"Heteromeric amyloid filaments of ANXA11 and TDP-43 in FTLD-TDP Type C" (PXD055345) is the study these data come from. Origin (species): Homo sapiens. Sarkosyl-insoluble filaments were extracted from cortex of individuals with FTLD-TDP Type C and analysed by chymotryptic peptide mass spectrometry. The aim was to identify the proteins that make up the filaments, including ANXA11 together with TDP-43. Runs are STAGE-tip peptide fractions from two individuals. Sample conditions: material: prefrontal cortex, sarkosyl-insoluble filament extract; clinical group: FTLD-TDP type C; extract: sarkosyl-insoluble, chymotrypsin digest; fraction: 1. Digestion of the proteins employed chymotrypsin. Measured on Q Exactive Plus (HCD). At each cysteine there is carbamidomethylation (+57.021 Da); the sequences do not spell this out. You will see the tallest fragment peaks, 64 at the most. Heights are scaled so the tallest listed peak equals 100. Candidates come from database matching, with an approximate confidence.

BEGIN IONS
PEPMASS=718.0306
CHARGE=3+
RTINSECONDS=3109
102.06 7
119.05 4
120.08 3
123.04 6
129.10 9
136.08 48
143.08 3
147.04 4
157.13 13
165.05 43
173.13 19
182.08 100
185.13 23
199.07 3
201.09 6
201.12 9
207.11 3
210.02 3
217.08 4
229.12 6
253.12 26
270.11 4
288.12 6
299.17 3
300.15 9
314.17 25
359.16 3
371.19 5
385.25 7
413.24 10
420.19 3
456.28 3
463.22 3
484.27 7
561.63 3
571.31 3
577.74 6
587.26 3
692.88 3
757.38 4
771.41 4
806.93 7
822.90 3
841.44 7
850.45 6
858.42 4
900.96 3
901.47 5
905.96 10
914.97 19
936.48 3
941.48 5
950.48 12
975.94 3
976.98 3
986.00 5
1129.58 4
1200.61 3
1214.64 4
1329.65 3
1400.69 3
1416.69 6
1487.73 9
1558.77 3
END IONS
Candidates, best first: {"LAEVASGEKKNSVVEASEAAY": 0.99}
Molecular formula: C92H150N24O35
Calculated monoisotopic mass: 2151.0695 Da
Precursor mass error: +0.2 ppm
Share of listed intensity explained: 69%
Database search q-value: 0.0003
Source protein: 14-3-3 protein eta (YWHAH, Q04917)
Taxon: Homo sapiens
Precursor neutral mass: 2151.070 Da
Peak annotations:
- imm. E, 102.06
- imm. Y, 136.08
- internal AA, 143.08
- a2, 157.13
- y1, 182.08
- b2, 185.13
- internal SE-H2O, 199.07
- internal AE, 201.09
- internal EV-CO, 201.12
- internal SE, 217.08
- internal EV, 229.12
- y2, 253.12
- internal EAS-H2O, 270.11
- internal EAS, 288.12
- internal AEV, 300.15
- b3, 314.17
- internal ASEA, 359.16
- internal AEVA, 371.19
- b4, 413.24
- a5, 456.28
- b5, 484.27
- b6, 571.31
- b15^2+, 771.41
- b16^2+, 806.93
- b17-H2O^2+, 841.44
- b17^2+, 850.45
- b18-H2O^2+, 905.96
- b18^2+, 914.97
- b19-H2O^2+, 941.48
- b19^2+, 950.48
- b20^2+, 986.00
- b12, 1214.64